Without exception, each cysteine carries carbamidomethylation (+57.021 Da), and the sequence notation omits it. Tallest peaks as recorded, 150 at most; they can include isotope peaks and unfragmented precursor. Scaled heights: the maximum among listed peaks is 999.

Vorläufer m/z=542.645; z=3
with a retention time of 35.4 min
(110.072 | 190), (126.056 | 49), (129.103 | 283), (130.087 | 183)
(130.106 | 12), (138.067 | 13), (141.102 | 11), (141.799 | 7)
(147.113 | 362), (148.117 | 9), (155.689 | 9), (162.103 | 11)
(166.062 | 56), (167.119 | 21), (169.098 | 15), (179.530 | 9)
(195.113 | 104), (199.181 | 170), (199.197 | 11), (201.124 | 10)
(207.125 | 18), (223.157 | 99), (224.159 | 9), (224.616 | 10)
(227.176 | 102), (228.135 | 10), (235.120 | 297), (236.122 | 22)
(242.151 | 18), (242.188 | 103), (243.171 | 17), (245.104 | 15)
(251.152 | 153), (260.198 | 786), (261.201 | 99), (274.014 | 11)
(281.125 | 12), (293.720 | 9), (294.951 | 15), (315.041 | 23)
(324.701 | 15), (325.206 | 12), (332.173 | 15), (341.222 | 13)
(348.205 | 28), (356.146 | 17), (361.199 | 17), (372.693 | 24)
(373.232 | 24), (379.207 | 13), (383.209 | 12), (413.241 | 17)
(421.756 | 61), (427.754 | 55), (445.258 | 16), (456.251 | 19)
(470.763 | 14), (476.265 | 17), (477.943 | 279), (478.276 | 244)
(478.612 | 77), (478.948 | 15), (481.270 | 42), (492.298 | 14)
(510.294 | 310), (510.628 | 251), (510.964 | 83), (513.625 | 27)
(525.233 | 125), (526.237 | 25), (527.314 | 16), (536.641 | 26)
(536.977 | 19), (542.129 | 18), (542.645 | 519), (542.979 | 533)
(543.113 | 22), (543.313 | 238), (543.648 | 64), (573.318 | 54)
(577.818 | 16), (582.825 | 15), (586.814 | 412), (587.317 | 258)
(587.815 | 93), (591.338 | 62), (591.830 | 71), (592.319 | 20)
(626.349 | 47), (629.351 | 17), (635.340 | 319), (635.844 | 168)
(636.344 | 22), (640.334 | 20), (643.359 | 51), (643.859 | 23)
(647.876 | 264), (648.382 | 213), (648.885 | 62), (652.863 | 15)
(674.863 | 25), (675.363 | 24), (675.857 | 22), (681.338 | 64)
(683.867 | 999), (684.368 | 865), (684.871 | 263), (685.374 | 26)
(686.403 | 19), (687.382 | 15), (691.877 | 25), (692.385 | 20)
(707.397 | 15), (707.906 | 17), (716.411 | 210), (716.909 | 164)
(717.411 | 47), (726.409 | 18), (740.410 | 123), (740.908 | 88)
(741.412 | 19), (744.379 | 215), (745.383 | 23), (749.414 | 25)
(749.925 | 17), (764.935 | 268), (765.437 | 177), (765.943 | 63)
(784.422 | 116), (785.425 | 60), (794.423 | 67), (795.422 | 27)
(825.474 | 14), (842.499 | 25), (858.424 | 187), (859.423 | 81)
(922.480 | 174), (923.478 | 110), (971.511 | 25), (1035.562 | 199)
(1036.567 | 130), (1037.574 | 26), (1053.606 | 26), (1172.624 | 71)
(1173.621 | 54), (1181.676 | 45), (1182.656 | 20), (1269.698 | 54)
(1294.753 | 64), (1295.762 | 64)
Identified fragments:
m/z 147.113: y1 +K
m/z 260.198: y2 +L
m/z 784.422: y7
m/z 470.763: y8^2 +R
m/z 1053.606: y9 +I
m/z 527.314: y9^2
m/z 1181.676: y10 +Q
m/z 591.338: y10^2
m/z 1294.753: y11 +L
m/z 647.876: y11^2
m/z 716.411: y12^2 +H
m/z 477.943: y12^3
m/z 764.935: y13^2 +P
m/z 195.113: b2 +PP
m/z 332.173: b3 +H
m/z 445.258: b4 +L
m/z 573.318: b5 +Q
m/z 686.403: b6 +I
m/z 842.499: b7 +R
m/z 421.756: b7^2
m/z 626.349: b11^2
m/z 683.867: b12^2 +D
m/z 740.410: b13^2 +L
m/z 129.103: y1-18
m/z 130.087: y1-17
m/z 242.188: y2-18
m/z 243.171: y2-17
m/z 582.825: y10-17^2
m/z 707.397: y12-18^2
m/z 825.474: b7-17
m/z 413.241: b7-17^2
m/z 510.294: b9-17^2
m/z 674.863: b12-18^2
m/z 167.119: a2
m/z 536.641: precursor-18^3
m/z 542.645: precursor^3
m/z 207.125: internal PH-28
m/z 223.157: internal HL-28
m/z 235.120: internal PH
m/z 242.151: internal LQ
m/z 251.152: internal HL
m/z 348.205: internal PHL
m/z 379.207: internal HLQ
m/z 476.265: internal PHLQ
m/z 492.298: internal HLQI
m/z 525.233: internal PPSQD
m/z 110.072: immonium H
m/z 130.106: y1-18 13C
m/z 148.117: y1 13C
m/z 224.159: internal HL-28 13C
m/z 236.122: internal PH 13C
m/z 261.201: y2 13C
m/z 478.276: y12^3 13C
m/z 478.612: y12^3 13C2
m/z 478.948: y12^3 13C3
m/z 526.237: internal PPSQD 13C
m/z 536.977: precursor-18^3 13C
m/z 542.979: precursor^3 13C
m/z 543.313: precursor^3 13C2
m/z 543.648: precursor^3 13C3
m/z 648.382: y11^2 13C
m/z 648.885: y11^2 13C2
m/z 675.363: b12-18^2 13C
m/z 684.368: b12^2 13C
m/z 684.871: b12^2 13C2
m/z 685.374: b12^2 13C3
m/z 716.909: y12^2 13C
m/z 717.411: y12^2 13C2
m/z 740.908: b13^2 13C
m/z 741.412: b13^2 13C2
m/z 765.437: y13^2 13C
m/z 765.943: y13^2 13C2
m/z 785.425: y7 13C
m/z 1295.762: y11 13C
Best match: PPHLQIRPPSQDLK
Confidence: firm, 99%
Formula: C73H120N22O20
Calculated monoisotopic mass: 1624.9049 Da
Matched intensity: 69%
Bond coverage: 10 of 13
Observed mass: 1624.913 Da

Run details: Sample organism: Homo sapiens. Fragmentation used: HCD.